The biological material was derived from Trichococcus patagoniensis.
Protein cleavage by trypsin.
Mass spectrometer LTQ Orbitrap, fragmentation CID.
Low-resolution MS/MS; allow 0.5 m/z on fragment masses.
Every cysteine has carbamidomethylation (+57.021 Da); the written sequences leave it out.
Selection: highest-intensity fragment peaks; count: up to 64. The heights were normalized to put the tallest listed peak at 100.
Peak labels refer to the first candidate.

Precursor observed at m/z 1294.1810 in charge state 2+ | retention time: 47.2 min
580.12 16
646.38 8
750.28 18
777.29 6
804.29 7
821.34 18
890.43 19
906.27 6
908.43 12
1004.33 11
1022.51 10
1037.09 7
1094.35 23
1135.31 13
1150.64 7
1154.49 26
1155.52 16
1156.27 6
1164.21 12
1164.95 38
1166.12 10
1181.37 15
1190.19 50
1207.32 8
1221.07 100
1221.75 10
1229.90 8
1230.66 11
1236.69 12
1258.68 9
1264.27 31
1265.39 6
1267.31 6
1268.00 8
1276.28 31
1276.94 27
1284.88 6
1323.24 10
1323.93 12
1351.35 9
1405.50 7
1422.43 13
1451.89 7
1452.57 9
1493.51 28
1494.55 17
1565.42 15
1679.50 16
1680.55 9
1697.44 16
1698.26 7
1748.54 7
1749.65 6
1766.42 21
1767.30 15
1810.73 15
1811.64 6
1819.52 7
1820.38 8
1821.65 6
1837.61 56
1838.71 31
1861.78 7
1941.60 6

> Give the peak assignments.
580.12 → b6+
646.38 → y5+
750.28 → b8+
777.29 → y6+
804.29 → b9-NH3+
821.34 → b9+
890.43 → y7+
908.43 → b10+
1004.33 → b11-H2O+ or y19++
1022.51 → b11+
1094.35 → y9+
1135.31 → b12+
1154.49 → y22++
1190.19 → y23++
1221.07 → b24++
1236.69 → y11+
1258.68 → y24++
1264.27 → b13+
1265.39 → b13+ 13C
1284.88 → parent-H2O++
1323.24 → y12+
1351.35 → b14+
1405.50 → b15-NH3+
1422.43 → b15+
1452.57 → y13+
1493.51 → b16+
1494.55 → b16+ 13C
1565.42 → y14+
1679.50 → y15+ or b18-H2O+
1697.44 → b18+
1698.26 → b18+ 13C
1748.54 → y16-H2O+
1810.73 → b19+
1811.64 → b19+ 13C
1819.52 → y17-H2O+
1820.38 → y17-H2O+ 13C
1837.61 → y17+
1838.71 → y17+ 13C
1941.60 → b20+

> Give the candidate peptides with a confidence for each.
#1 AHASNVGIASNLESAAGFLMEKEIK (confidence 0.99)

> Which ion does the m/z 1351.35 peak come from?
m/z 1351.35 is labelled b14+, which refers to the first 14 residues (AHASNVGIASNLES), charge 1+.

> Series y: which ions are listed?
y5, y6, y7, y9, y11, y12, y13, y14, y17, y22, y23 and y24.

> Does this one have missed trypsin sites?
The count is 1, after K22.

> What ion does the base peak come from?
The m/z 1221.07 peak is b24++, meaning the first 24 residues (AHASNVGIASNLESAAGFLMEKEI), charge 2+.